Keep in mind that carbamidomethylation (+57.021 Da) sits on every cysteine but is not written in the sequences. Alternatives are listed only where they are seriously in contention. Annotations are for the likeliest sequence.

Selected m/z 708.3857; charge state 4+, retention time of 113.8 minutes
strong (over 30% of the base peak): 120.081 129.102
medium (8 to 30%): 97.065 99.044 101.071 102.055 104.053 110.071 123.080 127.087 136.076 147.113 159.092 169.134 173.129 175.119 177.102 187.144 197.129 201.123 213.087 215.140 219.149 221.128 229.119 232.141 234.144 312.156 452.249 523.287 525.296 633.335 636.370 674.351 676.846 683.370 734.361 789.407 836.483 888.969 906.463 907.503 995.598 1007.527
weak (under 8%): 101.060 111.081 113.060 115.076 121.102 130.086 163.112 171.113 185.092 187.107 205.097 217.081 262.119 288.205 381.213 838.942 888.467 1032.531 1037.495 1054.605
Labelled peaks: y1 +K = 147.113, y2 +S = 234.144, y3 +F = 381.213, y4 +A = 452.249, y5 +A = 523.287, y6 +L = 636.370, y8 +SI = 836.483, y10 +FA = 1054.605, b10^2 = 525.296, b13^2 +SQT = 683.370, b15^2 +PD = 789.407, b16^2 +V = 838.942, b17^2 +V = 888.467, y1-H2O = 129.102, y1-NH3 = 130.086, b4-H2O^2 = 219.149, b13-H2O^2 = 674.351, b20-NH3^2 = 1032.531, int PDV = 312.156, Q immonium = 101.071, H immonium = 110.071, F immonium = 120.081, b17^2+i = 888.969
Candidate peptides:
- KRGIHSAIDASQTPDVVFASILAAFSK picked at isotope +1 | 0.90
Modified residues: none | Molecular formula: C127H205N35O38 | Share of listed intensity explained: 47% | Bonds covered: 12 of 26 | Precursor neutral mass: 2829.514 Da (M+1 peak)

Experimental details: The sample analysed here came from Homo sapiens. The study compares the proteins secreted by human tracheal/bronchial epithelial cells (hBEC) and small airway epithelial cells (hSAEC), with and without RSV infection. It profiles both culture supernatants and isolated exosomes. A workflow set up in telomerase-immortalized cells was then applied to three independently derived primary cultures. Protein cleavage by trypsin. The fragments were produced by HCD.